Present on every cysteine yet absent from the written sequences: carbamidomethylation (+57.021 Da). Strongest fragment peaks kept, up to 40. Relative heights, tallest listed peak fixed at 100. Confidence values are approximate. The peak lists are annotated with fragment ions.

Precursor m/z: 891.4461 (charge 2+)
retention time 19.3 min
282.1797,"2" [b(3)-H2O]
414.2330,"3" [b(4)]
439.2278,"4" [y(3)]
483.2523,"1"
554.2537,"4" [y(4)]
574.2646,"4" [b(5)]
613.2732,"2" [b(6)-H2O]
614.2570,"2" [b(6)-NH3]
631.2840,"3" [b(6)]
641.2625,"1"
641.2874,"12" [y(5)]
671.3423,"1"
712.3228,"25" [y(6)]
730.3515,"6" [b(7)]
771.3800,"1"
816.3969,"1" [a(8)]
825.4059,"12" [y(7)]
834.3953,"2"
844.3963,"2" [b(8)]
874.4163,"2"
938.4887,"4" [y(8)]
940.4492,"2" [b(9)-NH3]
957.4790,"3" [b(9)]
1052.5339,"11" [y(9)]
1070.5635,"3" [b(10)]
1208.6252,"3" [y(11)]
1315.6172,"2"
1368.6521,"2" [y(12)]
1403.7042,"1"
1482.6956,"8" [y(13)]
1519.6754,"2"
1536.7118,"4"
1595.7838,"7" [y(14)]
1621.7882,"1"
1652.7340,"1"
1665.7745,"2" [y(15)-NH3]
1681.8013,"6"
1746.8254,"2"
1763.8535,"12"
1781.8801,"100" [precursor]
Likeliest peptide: VSLNCGVNLIASDYTR, near certain
Modified residues: only the fixed ones; Calculated mass: 1780.8778 Da; Backbone bonds with an ion: 12 of 15; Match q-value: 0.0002; Protein: Uncharacterized protein (Amuc_1412, B2UKW2); Taxon: Akkermansia muciniphila; Neutral mass: 1780.878 Da

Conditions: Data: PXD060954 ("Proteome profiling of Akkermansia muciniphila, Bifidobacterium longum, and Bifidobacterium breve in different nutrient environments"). The sample was sourced from Akkermansia muciniphila ATCC BAA-835. Sample conditions: strain: ATCC BAA-835; treatment: monoculture; medium: BHI base medium; material: cell pellet; time: 24 h. Proteins were subjected to digestion with trypsin. Note that the instrument was timsTOF Pro.